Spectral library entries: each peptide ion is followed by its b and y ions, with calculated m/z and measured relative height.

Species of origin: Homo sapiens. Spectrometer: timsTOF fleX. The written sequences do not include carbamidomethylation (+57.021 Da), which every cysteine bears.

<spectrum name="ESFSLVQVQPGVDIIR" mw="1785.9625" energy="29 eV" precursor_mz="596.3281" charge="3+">
<x>385.232 451.182 516.314 564.266 615.382 663.335 672.404 769.457 791.393 890.462 897.515 996.584</x>
<relInt>785 639 1000 639 646 523 977 977 500 492 77 461</relInt>
<label>"y7²⁺" "b4" "y4" "b5" "y5" "b6" "y6" "y7" "b7" "b8" "y8" "y9"</label>
</spectrum>

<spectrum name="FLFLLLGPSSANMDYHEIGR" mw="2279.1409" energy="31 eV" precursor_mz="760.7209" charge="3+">
<x>261.160 387.698 408.228 474.267 521.312 603.272 634.396 690.304 738.830 747.480 767.341 774.389 804.502 823.883 880.425 889.416 901.555 936.967 1010.501 1020.457 1134.500</x>
<relInt>196 278 202 107 229 269 376 361 685 306 1000 165 190 327 251 211 349 199 208 220 141</relInt>
<label>"b2" "y6²⁺" "b3" "y4" "b4" "y10²⁺" "b5" "y12²⁺" "y13²⁺" "b6" "y14²⁺" "y6" "b7" "y15²⁺" "y16²⁺" "y7" "b8" "y17²⁺" "y18²⁺" "y8" "y9"</label>
</spectrum>

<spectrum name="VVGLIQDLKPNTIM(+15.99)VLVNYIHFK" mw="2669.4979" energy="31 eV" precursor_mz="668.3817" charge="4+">
<x>369.250 431.240 482.334 517.295 544.324 566.829 610.392 640.347 696.889 707.388 725.419 769.934 804.434 819.468 821.430 852.961 917.008 920.499 966.598 973.550 1031.064 1033.583 1064.098 1095.093 1132.651 1279.687</x>
<relInt>367 703 1000 680 531 617 352 625 375 336 477 727 430 391 727 766 562 406 86 695 648 461 78 805 281 375</relInt>
<label>"b4" "y3" "b5" "y8²⁺" "y4" "y9²⁺" "b6" "y10²⁺" "y11²⁺" "y5" "b7" "b14²⁺" "y13²⁺" "b15²⁺" "y6" "y14²⁺" "y15²⁺" "y7" "b9" "y16²⁺" "y17²⁺" "y8" "b19²⁺" "y18²⁺" "y9" "y10"</label>
</spectrum>

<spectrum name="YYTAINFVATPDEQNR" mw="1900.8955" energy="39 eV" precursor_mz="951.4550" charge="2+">
<x>417.220 428.182 499.219 612.303 726.346 758.343 859.390 873.414 930.428 972.483 1029.496 1290.607 1403.691</x>
<relInt>574 594 604 406 456 1000 416 584 604 426 396 505 653</relInt>
<label>"y3" "b3" "b4" "b5" "b6" "y6" "y7" "b7" "y8" "b8" "y9" "y11" "y12"</label>
</spectrum>

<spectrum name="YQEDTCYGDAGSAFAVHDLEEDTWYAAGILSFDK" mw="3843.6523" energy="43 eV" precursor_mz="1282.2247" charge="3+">
<x>421.172 609.324 921.504 960.340 1132.389 1249.597 1615.764</x>
<relInt>1000 511 511 745 713 553 670</relInt>
<label>"b3" "y5" "y9" "b7" "b9" "y22²⁺" "y14"</label>
</spectrum>

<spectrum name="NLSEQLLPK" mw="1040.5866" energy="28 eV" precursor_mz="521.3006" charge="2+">
<x>228.134 244.166 357.250 470.334 598.392 685.352 727.435 798.436 814.467 927.551</x>
<relInt>551 653 293 222 389 150 515 240 1000 377</relInt>
<label>"b2" "y2" "y3" "y4" "y5" "b6" "y6" "b7" "y7" "y8"</label>
</spectrum>

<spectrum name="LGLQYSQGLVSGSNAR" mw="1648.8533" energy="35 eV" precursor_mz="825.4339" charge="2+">
<x>360.199 591.284 662.351 690.353 790.409 860.458 1059.583 1075.549 1146.615 1238.612</x>
<relInt>1000 784 909 386 568 318 386 591 716 114</relInt>
<label>"y3" "y6" "b6" "y7" "b7" "y9" "b10" "y11" "b11" "y12"</label>
</spectrum>

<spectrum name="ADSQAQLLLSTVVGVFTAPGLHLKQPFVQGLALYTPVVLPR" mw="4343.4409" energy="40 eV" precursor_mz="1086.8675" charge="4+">
<x>385.256 473.199 484.324 601.258 680.445 714.342 781.493 827.426 940.510 944.556 949.549 1057.641 1070.138 1128.678 1298.783 1426.842</x>
<relInt>228 611 362 436 1000 705 470 409 423 577 738 987 416 295 181 221</relInt>
<label>"y3" "b5" "y4" "b6" "y6" "b7" "y7" "b8" "b9" "y8" "y17²⁺" "y9" "y19²⁺" "y10" "y12" "y13"</label>
</spectrum>

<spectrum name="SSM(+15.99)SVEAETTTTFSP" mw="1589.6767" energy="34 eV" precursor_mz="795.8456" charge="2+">
<x>203.103 350.171 409.139 451.219 508.207 552.266 637.250 653.314 708.287 754.362 837.329 883.404 938.377 954.441 1039.425 1083.484 1140.473 1388.589 1475.621</x>
<relInt>1000 555 477 469 812 625 492 297 523 742 703 414 680 172 414 414 664 688 352</relInt>
<label>"y2" "y3" "b4" "y4" "b5" "y5" "b6" "y6" "b7" "y7" "b8" "y8" "b9" "y9" "b10" "y10" "b11" "b13" "b14"</label>
</spectrum>

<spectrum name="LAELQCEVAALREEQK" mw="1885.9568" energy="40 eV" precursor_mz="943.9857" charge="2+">
<x>404.214 427.255 689.358 844.387 943.455 944.516 1014.492 1332.658</x>
<relInt>589 1000 101 542 674 922 271 178</relInt>
<label>"y3" "b4" "y5" "b7" "b8" "y8" "b9" "y11"</label>
</spectrum>

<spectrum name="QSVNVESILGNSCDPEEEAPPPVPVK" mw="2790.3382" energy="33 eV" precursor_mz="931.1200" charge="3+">
<x>343.234 367.234 528.278 531.795 539.355 596.316 636.408 644.843 657.320 733.461 744.352 804.498 825.888 857.436 911.420 933.540 967.962 970.520 1027.542 1068.020 1132.541 1141.585 1182.075 1228.617 1288.678 1388.647 1403.705 1503.674 1563.736</x>
<relInt>766 573 936 548 516 573 605 863 1000 702 548 436 766 379 814 298 726 468 81 444 814 218 323 210 194 395 314 468 500</relInt>
<label>"y3" "y7²⁺" "b5" "y10²⁺" "y5" "y11²⁺" "y6" "y12²⁺" "b6" "y7" "b7" "y8" "y15²⁺" "b8" "y17²⁺" "y9" "y18²⁺" "b9" "b10" "y20²⁺" "y21²⁺" "b11" "y22²⁺" "b12" "y12" "b13" "y13" "b14" "y14"</label>
</spectrum>